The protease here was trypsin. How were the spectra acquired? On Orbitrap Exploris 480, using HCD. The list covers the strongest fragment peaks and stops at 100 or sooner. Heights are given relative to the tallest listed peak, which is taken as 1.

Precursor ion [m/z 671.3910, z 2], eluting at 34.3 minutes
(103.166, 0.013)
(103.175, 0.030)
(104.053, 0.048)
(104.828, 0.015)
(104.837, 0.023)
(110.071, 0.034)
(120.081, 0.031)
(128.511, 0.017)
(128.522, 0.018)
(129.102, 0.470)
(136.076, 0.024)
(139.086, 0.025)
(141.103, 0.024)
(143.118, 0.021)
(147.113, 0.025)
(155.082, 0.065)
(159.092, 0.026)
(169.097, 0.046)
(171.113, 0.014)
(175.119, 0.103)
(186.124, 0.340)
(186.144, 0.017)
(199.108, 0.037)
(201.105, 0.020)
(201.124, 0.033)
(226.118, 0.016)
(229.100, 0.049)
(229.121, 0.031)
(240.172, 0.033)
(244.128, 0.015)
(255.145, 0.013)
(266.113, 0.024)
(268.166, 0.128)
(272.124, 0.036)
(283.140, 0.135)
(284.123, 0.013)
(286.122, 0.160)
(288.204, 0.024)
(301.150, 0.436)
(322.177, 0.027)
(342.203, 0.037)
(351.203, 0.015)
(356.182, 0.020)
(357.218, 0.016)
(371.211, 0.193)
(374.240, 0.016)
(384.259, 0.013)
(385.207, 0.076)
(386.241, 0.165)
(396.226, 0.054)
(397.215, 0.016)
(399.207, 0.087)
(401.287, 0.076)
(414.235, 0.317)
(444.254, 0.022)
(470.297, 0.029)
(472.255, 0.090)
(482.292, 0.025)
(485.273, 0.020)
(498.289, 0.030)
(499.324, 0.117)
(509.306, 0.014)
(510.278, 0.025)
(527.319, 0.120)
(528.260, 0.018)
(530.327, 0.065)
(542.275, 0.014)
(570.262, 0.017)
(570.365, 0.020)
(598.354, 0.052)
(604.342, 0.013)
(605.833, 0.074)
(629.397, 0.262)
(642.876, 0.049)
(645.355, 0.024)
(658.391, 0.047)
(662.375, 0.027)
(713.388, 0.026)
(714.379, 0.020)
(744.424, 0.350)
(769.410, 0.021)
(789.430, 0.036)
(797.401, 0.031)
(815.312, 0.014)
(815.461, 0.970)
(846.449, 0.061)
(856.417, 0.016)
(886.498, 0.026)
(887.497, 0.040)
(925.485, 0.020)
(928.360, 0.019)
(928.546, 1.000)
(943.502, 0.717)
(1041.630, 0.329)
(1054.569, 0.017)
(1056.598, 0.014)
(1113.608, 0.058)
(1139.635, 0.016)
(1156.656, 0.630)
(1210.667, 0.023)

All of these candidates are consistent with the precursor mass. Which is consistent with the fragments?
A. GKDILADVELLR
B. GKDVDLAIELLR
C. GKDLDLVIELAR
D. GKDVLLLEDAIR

Option A, GKDILADVELLR. b and y ions matched: 18 for A, 10 for B, 9 for C and 8 for D.

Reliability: firm, 99%
Fragment assignments:
- y8, 928.55
- y7, 815.46
- y10, 1156.66
- b3, 301.15
- y6, 744.42
- b2, 186.12
- y9, 1041.63
- b4, 414.24
- y5, 629.40
- a4, 386.24
- b3-H2O, 283.14
- b5, 527.32
- a5, 499.32
- y1, 175.12
- y3, 401.29
- y4, 530.33
- b4-H2O, 396.23
- b6, 598.35
- y11²⁺, 642.88
- b2-NH3, 169.10
- int(DIL), 342.20
- int(KDIL), 470.30
- b7, 713.39
- y2, 288.20
- b10, 1054.57
- y10-NH3, 1139.64
- int(KD), 244.13
- b5-H2O, 509.31
- y3-NH3, 384.26
- b3-NH3, 284.12
Probable co-eluting peptide: MPGLPGMGGGLGGLK, charge 2, m/z 671.36; its peaks: y1 147.11, b2 229.10, b3 286.12, y4 374.24, b4 399.21, y8 658.39, y9 789.43, y10 846.45, y11 943.50, y13 1113.61, y14 1210.67